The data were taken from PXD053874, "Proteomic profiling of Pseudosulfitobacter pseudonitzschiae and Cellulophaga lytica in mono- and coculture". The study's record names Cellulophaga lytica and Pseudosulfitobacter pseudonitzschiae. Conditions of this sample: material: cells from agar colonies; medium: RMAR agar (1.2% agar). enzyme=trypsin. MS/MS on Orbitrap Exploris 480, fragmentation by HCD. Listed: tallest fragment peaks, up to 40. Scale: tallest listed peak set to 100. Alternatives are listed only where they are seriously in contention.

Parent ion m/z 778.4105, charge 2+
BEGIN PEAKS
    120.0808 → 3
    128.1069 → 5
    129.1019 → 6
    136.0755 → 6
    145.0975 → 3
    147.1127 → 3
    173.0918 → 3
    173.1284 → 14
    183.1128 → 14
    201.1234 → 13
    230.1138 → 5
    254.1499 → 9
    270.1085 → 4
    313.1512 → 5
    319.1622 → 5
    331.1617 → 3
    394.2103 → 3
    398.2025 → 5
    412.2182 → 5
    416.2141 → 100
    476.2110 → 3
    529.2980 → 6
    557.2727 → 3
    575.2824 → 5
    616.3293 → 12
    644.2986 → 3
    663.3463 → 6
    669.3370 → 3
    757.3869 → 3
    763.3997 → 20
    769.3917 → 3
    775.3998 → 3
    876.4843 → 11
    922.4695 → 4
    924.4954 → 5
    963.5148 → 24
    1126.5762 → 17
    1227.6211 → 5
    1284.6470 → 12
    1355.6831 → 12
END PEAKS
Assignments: immonium F = 120.0808, y1-H2O = 129.1019, immonium Y = 136.0755, internal-TA-CO = 145.0975, y1 = 147.1127, internal-TA = 173.0918, a2 = 173.1284, b2-H2O = 183.1128, b2 = 201.1234, internal-TAG = 230.1138, b3-H2O = 254.1499, internal-PGD = 270.1085, y3 = 319.1622, internal-TAGT = 331.1617, y4-H2O = 398.2025, b5-H2O = 412.2182, y4 = 416.2141, y5 = 529.2980, b6-H2O = 575.2824, y6 = 616.3293, y13-H2O(2+) = 669.3370, y7 = 763.3997, precursor-H2O(2+) = 769.3917, b8-H2O = 775.3998, y8 = 876.4843, b9-H2O = 922.4695, y9 = 963.5148, y10 = 1126.5762, y11 = 1227.6211, y12 = 1284.6470, y13 = 1355.6831
Interpretation: VTAGTYSLFSIPGDK - 0.90
Chemical formula: C71H110N16O23; Calculated mass: 1554.7930 Da; Precursor mass error: +8.7 ppm